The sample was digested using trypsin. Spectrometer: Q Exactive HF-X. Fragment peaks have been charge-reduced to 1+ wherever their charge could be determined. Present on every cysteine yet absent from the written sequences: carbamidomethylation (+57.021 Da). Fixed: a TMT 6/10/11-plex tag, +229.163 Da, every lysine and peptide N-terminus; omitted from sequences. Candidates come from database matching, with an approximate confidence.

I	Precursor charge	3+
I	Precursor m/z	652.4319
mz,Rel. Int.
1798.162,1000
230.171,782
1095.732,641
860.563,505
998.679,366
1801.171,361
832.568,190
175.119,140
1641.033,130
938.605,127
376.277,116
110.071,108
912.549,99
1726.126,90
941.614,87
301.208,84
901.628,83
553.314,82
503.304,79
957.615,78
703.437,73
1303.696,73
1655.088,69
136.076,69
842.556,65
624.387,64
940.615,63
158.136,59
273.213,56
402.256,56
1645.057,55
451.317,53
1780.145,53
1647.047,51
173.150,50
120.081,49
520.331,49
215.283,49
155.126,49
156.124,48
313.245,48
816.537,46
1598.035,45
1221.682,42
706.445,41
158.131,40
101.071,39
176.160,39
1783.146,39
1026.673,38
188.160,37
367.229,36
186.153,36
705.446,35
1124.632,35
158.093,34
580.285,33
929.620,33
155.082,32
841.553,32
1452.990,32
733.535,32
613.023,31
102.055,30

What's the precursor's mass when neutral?
Applying (m/z − 1.00728) × 3 yields 1954.274 Da.

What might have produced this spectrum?
ATTKPPPAKK
How sure: 99%

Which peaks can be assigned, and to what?
230.17 -> tag ion, 1095.73 -> y(6), 860.56 -> b(4), 998.68 -> y(5), 832.57 -> a(4), 376.28 -> y(1), 301.21 -> b(1), 901.63 -> y(4), 503.30 -> b(3), 957.62 -> b(5), 1655.09 -> y(9), 842.56 -> b(4)-H2O, 273.21 -> a(1), 402.26 -> b(2), 451.32 -> y(4) 2+, 929.62 -> a(5), 1452.99 -> y(7), 733.54 -> y(2)

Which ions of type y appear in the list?
y1, y2, y4, y5, y6, y7 and y9.

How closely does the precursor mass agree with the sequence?
Referenced to the computed m/z of 652.4323, the error is -0.6 ppm.

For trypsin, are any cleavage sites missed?
The missed-cleavage count is 1, with no cut after K9.

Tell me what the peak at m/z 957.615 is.
m/z 957.615 is b(5): the first 5 residues (ATTKP), charge 1+.